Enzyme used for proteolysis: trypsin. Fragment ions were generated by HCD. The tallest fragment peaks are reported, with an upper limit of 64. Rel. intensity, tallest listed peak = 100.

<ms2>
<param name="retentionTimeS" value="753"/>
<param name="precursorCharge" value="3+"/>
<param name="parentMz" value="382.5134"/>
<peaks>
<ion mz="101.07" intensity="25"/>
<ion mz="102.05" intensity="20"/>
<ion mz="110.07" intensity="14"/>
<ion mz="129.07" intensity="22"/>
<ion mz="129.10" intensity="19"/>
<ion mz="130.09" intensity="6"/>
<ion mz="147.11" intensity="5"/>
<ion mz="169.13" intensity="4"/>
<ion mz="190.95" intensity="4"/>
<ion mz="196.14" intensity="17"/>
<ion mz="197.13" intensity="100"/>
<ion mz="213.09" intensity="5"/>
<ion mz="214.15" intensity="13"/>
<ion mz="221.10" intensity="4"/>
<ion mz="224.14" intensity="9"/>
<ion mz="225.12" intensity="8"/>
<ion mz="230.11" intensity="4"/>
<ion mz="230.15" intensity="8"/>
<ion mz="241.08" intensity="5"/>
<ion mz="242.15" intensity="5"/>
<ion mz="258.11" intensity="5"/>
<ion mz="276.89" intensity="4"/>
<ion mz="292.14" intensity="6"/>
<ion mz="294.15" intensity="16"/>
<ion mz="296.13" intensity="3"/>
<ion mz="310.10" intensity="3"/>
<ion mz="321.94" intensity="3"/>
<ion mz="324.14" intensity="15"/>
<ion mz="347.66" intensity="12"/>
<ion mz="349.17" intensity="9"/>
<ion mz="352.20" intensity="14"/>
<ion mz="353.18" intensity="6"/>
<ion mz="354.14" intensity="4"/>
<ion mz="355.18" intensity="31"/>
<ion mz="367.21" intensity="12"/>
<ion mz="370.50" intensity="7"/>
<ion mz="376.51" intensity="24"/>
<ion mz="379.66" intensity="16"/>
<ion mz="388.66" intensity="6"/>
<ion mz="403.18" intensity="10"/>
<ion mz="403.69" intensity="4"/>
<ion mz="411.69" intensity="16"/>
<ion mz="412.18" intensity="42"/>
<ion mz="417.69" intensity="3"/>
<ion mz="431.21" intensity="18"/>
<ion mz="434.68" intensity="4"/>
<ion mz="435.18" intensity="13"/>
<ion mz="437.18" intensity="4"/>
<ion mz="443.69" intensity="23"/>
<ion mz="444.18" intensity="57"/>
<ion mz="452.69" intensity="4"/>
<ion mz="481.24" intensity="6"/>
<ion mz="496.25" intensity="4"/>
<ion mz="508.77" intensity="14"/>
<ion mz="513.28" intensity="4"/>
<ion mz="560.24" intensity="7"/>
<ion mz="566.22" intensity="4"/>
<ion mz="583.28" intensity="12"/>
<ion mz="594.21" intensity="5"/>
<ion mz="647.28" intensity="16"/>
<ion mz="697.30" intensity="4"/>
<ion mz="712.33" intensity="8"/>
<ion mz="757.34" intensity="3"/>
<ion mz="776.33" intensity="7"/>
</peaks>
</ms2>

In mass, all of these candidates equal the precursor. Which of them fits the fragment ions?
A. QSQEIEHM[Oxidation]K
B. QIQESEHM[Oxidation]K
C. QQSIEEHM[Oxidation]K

B
Compare the matched b and y ions: 4 for A, 10 for B and 4 for C.

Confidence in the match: confident
Annotated peaks: 444.18 is y7-17^2; 101.07 is a1; 376.51 is parent-18^3; 443.69 is y7-18^2; 102.05 is immonium E; 129.10 is y1-18; 431.21 is y3; 294.15 is y2; 379.66 is y6-18^2; 647.28 is y5; 324.14 is y5^2; 110.07 is immonium H; 352.20 is b3-18; 214.15 is a2; 367.21 is y3-64; 583.28 is y5-64; 224.14 is b2-18; 230.15 is y2-64; 225.12 is b2-17; 560.24 is y4; 776.33 is y6; 292.14 is y5-64^2; 130.09 is y1-17; 481.24 is b4-18; 388.66 is y6^2; 353.18 is b3-17; 147.11 is y1; 258.11 is internal-QE; 242.15 is b2; 496.25 is y4-64; 697.30 is b6-18; 452.69 is y7^2; 354.14 is internal-SEH; 230.11 is internal-QE-28; 417.69 is b7-18^2